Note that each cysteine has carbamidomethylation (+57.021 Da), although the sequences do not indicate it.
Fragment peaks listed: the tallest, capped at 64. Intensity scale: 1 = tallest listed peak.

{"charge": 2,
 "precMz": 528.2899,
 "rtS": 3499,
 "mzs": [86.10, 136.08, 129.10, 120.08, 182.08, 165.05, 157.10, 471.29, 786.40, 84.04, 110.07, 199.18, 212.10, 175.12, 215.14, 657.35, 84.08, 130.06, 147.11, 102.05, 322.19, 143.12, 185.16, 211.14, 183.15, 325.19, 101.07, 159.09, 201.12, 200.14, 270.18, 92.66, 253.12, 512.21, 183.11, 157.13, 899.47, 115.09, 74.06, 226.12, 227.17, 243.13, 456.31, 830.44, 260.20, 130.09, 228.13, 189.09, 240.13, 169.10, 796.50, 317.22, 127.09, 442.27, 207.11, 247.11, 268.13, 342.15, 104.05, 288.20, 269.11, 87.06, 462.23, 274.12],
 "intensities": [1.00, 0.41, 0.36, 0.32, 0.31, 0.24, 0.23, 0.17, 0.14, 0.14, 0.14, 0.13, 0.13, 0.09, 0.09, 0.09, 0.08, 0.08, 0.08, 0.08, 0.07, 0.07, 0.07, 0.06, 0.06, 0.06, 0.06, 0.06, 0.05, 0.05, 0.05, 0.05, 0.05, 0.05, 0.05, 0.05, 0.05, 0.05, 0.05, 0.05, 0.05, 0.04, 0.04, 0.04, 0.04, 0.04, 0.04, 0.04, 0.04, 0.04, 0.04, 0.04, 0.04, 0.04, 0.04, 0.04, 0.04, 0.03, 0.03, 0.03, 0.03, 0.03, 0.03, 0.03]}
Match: [+43.0058]-IIEGEPNLK [highly likely, 90%]
Calculated mass: 1054.5659 Da
Mass error: -0.6 ppm
Backbone bonds with an ion: 6 of 8
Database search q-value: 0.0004
Source protein: Polymeric immunoglobulin receptor (PIGR, P01833)
Species: Homo sapiens
Neutral mass: 1054.565 Da
Assigned peaks:
86.10  imm. L/I
129.10  a1
157.10  b1
471.29  y4
786.40  y7
84.04  imm. E-H2O
657.35  y6
84.08  imm. K-NH3
147.11  y1
102.05  imm. E
325.19  int PNL
270.18  b2
899.47  y8
260.20  y2
130.09  y1-NH3
87.06  imm. N

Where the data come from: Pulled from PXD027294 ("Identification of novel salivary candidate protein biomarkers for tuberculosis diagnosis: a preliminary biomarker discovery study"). Sample species: Homo sapiens. Recorded for this sample: material: saliva. The sample was digested using trypsin. For these measurements the instrument was Q Exactive and fragmentation was done by HCD.